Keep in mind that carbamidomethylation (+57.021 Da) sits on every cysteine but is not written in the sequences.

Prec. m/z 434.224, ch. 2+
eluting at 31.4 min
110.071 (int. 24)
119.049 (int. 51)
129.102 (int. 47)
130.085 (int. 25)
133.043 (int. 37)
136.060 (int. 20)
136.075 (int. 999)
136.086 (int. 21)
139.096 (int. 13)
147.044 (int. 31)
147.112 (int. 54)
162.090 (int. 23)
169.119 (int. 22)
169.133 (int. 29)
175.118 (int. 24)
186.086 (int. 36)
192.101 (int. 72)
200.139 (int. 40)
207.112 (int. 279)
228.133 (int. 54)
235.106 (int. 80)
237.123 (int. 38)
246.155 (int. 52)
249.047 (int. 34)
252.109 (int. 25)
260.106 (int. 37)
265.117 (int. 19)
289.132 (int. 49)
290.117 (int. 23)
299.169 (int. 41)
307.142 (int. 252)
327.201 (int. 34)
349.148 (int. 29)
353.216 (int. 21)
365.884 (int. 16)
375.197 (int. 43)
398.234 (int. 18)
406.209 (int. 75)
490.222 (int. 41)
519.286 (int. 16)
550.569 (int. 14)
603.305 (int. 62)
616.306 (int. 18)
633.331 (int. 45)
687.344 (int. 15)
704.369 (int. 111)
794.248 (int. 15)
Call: YANLVCK (99%)
PTMs: only the fixed ones
Elemental formula: C38H62N10O11S
Intensity explained: 77%
Backbone bonds with an ion: 6 of 6
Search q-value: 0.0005
Source protein: Ribosomal 40S subunit protein S18A (DASC09_021080, A0AAV5QKU0)
Neutral mass: 866.433 Da
Order taken from the database: none
Ion assignments:
110.071 (int. 24) "none"
119.049 (int. 51) "none"
129.102 (int. 47) "y1-H2O"
130.085 (int. 25) "y1-NH3"
133.043 (int. 37) "imm. C(cam)"
136.060 (int. 20) "none"
136.075 (int. 999) "imm. Y"
136.086 (int. 21) "none"
139.096 (int. 13) "none"
147.044 (int. 31) "none"
147.112 (int. 54) "y1"
162.090 (int. 23) "none"
169.119 (int. 22) "none"
169.133 (int. 29) "none"
175.118 (int. 24) "none"
186.086 (int. 36) "AN internal"
192.101 (int. 72) "none"
200.139 (int. 40) "NL-CO internal"
207.112 (int. 279) "a2"
228.133 (int. 54) "NL internal"
235.106 (int. 80) "b2"
237.123 (int. 38) "none"
246.155 (int. 52) "none"
249.047 (int. 34) "none"
252.109 (int. 25) "none"
260.106 (int. 37) "VC internal"
265.117 (int. 19) "none"
289.132 (int. 49) "y2-H2O"
290.117 (int. 23) "y2-NH3"
299.169 (int. 41) "ANL internal"
307.142 (int. 252) "y2"
327.201 (int. 34) "NLV internal"
349.148 (int. 29) "b3"
353.216 (int. 21) "none"
365.884 (int. 16) "none"
375.197 (int. 43) "none"
398.234 (int. 18) "ANLV internal"
406.209 (int. 75) "y3"
490.222 (int. 41) "none"
519.286 (int. 16) "y4"
550.569 (int. 14) "none"
603.305 (int. 62) "none"
616.306 (int. 18) "y5-NH3"
633.331 (int. 45) "y5"
687.344 (int. 15) "y6-NH3"
704.369 (int. 111) "y6"
794.248 (int. 15) "none"

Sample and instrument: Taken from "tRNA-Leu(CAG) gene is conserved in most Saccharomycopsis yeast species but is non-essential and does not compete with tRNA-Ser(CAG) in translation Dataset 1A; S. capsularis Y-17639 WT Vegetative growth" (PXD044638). Sample from Saccharomycopsis capsularis. Conditions of this sample: strain: NRRL Y-17639; genotype: wild type; material: cells; medium: YPD agar; time: vegetative growth, 3 days. The digesting enzyme was trypsin. Tandem mass spectra were obtained on Q Exactive by means of HCD fragmentation.